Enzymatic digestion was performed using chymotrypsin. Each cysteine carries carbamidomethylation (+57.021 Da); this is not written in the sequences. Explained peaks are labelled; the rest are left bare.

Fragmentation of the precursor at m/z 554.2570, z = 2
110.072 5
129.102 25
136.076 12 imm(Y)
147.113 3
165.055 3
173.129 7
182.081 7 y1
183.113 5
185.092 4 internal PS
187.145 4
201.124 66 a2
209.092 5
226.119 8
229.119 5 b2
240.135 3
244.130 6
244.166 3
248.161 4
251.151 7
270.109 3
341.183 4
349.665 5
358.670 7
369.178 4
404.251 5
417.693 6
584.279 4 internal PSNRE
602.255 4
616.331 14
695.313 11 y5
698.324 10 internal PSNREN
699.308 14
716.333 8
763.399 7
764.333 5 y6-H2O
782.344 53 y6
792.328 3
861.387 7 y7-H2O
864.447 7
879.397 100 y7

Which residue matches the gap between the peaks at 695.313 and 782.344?
The spacing comes out at 87.031. That corresponds to serine (S), residue mass 87.032.

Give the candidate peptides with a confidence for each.
DLPSNRENY - 99%